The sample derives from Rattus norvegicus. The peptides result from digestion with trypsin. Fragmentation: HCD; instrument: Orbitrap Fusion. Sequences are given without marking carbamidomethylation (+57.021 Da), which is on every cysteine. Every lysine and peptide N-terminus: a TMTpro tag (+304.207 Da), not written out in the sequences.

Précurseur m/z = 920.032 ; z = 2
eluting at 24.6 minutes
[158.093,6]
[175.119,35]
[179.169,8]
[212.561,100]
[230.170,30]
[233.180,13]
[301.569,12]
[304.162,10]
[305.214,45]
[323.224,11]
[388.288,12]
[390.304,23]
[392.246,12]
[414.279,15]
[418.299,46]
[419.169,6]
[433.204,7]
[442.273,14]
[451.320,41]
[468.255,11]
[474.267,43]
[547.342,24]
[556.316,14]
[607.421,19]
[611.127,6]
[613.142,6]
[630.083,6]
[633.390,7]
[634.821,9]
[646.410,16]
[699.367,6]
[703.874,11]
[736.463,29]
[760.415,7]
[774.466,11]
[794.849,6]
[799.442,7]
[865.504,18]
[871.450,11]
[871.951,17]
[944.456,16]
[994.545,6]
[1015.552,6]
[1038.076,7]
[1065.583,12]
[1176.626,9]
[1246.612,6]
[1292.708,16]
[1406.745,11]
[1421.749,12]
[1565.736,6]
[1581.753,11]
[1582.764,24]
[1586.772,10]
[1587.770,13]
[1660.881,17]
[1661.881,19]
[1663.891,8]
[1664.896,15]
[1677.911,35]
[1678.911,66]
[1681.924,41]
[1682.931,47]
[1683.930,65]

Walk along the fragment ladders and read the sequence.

Precursor record: m/z 920.032 | charge 2+ | neutral mass 1838.049 Da.

The y ions, taken from the C-terminus, build up from water plus a proton (19.018):
y1 451.320: +432.302 = K(+304.21)
y2 607.421: +156.101 = R
y3 736.463: +129.042 = E
y4 865.504: +129.041 = E
y5 994.545: +129.041 = E
y6 1065.583: +71.038 = A
y8 1292.708: +227.125 = maybe A + R, or L/I + N, or Q + V; order not shown
y9 1421.749: +129.041 = E
From the final y ion to the full peptide (MH+): 417.31 = L/I with the terminal +304.21

Series: b; read from: N-terminus; start: a proton (1.007):
b1 418.299: +417.292 = L/I with the terminal +304.21
b2 547.342: +129.043 = E
b3 646.410: +99.068 = V
b4 774.466: +128.056 = Q

The peptide comes out as LEVQAEEERK, calculated mass 1838.039 Da. These steps cannot tell L from I.

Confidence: 0.99
Ions assigned: 305.21 = intact tag | 390.30 = a1+ | 418.30 = b1+ | 451.32 = y1+ | 547.34 = b2+ | 607.42 = y2+ | 646.41 = b3+ | 736.46 = y3+ | 774.47 = b4+ | 865.50 = y4+ | 994.55 = y5+ | 1065.58 = y6+ | 1176.63 = y7-NH3+ | 1292.71 = y8+ | 1421.75 = y9+